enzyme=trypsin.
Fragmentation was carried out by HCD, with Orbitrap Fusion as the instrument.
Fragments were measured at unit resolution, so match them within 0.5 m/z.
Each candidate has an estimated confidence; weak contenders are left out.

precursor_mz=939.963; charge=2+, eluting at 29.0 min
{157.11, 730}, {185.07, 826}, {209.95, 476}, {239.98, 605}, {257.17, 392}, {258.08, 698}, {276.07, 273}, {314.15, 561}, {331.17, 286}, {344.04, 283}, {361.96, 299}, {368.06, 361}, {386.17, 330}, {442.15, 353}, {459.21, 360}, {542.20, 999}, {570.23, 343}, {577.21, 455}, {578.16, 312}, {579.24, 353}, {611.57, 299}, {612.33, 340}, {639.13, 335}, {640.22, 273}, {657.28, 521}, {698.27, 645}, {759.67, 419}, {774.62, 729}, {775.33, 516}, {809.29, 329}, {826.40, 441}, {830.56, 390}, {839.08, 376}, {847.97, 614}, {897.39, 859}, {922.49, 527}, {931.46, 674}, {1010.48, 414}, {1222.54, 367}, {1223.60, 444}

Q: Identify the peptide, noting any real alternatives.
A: AIEQQSPDIAQGVHEEK
Probability: 0.99

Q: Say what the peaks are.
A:
a2 157.11
b2 185.07
y2 276.07
b3 314.15
b4 442.15
y4 542.20
b5 570.23
y11²⁺ 611.57
b6 657.28
y6 698.27
y7 826.40
y15²⁺ 847.97
y8 897.39
y9 1010.48
y11 1222.54

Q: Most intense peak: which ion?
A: The identity of the m/z 542.20 peak is y4: the last 4 residues (HEEK), charge 1+.